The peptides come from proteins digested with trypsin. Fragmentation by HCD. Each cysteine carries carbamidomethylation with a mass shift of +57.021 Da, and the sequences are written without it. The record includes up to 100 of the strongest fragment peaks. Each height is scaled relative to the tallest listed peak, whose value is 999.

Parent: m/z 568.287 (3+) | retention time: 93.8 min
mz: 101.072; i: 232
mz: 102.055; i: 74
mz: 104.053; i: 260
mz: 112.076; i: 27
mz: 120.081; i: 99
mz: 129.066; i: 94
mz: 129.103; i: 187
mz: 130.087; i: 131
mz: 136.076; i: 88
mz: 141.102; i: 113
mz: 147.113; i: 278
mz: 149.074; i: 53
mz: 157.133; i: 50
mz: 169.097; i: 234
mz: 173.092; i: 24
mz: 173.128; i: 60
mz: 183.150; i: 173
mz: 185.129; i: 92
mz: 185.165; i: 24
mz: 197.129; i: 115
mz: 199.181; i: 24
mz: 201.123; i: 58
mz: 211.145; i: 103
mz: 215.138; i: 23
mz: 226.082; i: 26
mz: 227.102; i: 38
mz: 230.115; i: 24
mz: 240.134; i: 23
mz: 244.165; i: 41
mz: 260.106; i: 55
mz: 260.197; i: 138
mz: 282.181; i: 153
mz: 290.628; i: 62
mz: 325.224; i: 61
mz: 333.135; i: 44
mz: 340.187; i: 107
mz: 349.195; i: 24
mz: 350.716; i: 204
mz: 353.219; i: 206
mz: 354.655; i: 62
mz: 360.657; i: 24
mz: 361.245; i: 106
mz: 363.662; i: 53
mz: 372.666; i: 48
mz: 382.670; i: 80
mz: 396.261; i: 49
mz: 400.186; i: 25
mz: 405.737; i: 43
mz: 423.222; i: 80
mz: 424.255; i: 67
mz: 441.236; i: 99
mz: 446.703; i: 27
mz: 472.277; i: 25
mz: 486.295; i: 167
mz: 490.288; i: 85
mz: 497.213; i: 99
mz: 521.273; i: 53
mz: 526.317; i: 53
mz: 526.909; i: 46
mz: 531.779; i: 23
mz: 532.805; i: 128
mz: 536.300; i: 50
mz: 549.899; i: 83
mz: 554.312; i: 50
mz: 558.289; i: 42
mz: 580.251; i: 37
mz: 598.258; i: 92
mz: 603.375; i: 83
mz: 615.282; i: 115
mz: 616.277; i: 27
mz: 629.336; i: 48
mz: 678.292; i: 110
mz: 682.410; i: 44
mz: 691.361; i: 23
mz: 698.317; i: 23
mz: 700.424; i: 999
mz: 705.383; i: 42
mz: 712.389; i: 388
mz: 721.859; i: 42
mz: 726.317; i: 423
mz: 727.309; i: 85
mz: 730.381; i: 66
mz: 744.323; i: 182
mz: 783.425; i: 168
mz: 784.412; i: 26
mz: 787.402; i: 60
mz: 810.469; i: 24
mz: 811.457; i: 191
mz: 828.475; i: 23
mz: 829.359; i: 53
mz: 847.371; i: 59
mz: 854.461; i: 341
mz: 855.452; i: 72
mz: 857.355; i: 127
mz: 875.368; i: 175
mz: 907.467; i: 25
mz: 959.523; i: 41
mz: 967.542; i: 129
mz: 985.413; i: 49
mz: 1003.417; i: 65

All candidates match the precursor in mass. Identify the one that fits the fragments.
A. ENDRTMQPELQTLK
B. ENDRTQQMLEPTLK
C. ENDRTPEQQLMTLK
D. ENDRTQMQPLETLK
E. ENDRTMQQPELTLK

Answer: D

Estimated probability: 0.99
Explained peaks:
immonium Q: 101.072
a1: 102.055
immonium M: 104.053
y1-H2O: 129.103
y1-NH3: 130.087
y1: 147.113
int. PL-CO: 183.150
int. TL-H2O: 197.129
int. PL: 211.145
int. TL: 215.138
b2-H2O: 226.082
int. TQ: 230.115
int. QM: 260.106
y2: 260.197
int. PLE: 340.187
y6(2+): 350.716
y3: 361.245
b6-H2O(2+): 363.662
b6(2+): 372.666
y7-H2O(2+): 405.737
int. PLET: 441.236
y4-H2O: 472.277
y4: 490.288
b4-H2O: 497.213
b5-H2O: 598.258
y5: 603.375
b5: 616.277
y6-H2O: 682.410
y6: 700.424
y12-NH3(2+): 721.859
b6-H2O: 726.317
b6-NH3: 727.309
y12(2+): 730.381
b6: 744.323
y13(2+): 787.402
y7-H2O: 810.469
y7-NH3: 811.457
y7: 828.475
a7: 847.371
b7-H2O: 857.355
b7: 875.368
y8: 959.523
b8-H2O: 985.413
b8: 1003.417